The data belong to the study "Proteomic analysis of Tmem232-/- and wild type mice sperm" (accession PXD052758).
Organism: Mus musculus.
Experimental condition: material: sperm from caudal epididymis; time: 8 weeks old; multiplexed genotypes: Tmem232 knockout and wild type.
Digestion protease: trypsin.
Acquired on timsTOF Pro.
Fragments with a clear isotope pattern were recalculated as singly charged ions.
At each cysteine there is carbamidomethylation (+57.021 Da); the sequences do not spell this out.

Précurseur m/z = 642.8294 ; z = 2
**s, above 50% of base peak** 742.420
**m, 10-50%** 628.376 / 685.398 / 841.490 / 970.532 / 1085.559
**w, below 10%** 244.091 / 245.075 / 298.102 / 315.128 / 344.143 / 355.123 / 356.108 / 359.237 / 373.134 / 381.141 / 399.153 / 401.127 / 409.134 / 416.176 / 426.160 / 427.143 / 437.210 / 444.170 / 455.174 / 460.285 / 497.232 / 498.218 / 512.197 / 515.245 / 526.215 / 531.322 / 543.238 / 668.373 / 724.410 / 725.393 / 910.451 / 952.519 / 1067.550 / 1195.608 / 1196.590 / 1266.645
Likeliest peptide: AQDEVGGPATALR (near certain)
PTMs: none; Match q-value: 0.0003; From protein: Collagen alpha-5(VI) chain (Col6a5, A6H584); Residues: 772-784; Precursor neutral mass: 1283.644 Da; Residues whose order the peaks leave open: A1-Q2, A11-R13
Fragment assignments: 742.420 -> y8, 841.490 -> y9, 1085.559 -> y11, 685.398 -> y7, 628.376 -> y6, 970.532 -> y10, 444.170 -> b4, 315.128 -> b3, 416.176 -> a4, 427.143 -> b4-NH3, 1195.608 -> y12-H2O, 515.245 -> a5, 344.143 -> internal DEV, 460.285 -> y4, 952.519 -> y10-H2O, 725.393 -> y8-NH3, 359.237 -> y3, 1067.550 -> y11-H2O, 373.134 -> internal QDE, 298.102 -> b3-NH3, 1196.590 -> y12-NH3, 531.322 -> y5, 543.238 -> b5, 426.160 -> b4-H2O, 355.123 -> internal QDE-H2O, 245.075 -> internal DE, 244.091 -> internal QD, 668.373 -> y7-NH3, 526.215 -> b5-NH3, 724.410 -> y8-H2O